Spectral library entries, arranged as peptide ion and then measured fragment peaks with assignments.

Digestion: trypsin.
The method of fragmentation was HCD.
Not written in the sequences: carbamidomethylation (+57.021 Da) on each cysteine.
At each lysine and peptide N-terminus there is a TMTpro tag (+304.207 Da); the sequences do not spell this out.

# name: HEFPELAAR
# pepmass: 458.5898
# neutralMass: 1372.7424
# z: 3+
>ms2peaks
• 102.055 → 568 "immonium E"
• 110.072 → 325 "immonium H"
• 112.087 → 45 "immonium R-NH3"
• 116.071 → 54
• 120.081 → 836 "immonium F"
• 158.093 → 104 "y(1)-NH3"
• 175.119 → 365 "y(1)"
• 199.108 → 219 "int(PE-CO)"
• 207.643 → 620
• 221.641 → 583 "b(1)^2"
• 227.103 → 369 "int(PE)"
• 229.130 → 112 "y(2)-NH3"
• 231.113 → 62
• 246.156 → 49 "y(2)"
• 249.123 → 48
• 272.164 → 129
• 286.162 → 382 "b(2)^2"
• 300.167 → 81 "y(3)-NH3"
• 305.215 → 162 "whole tag"
• 317.193 → 145 "y(3)"
• 328.690 → 154 "y(6)^2"
• 336.693 → 55
• 340.187 → 174 "int(PEL)"
• 345.699 → 91
• 359.696 → 77 "b(3)^2"
• 411.224 → 73 "int(PELA)"
• 413.251 → 48 "y(4)-NH3"
• 414.279 → 286 "a(1)"
• 430.278 → 515 "y(4)"
• 441.270 → 49
• 442.274 → 999 "b(1)"
• 541.310 → 98 "y(5)-H2O"
• 543.322 → 124 "a(2)"
• 559.320 → 440 "y(5)"
• 571.317 → 513 "b(2)"
• 639.347 → 65 "y(6)-NH3"
• 656.373 → 958 "y(6)"
• 690.390 → 71 "a(3)"
• 718.385 → 95 "b(3)"
• 803.441 → 107 "y(7)"
Confidence: very high, 99%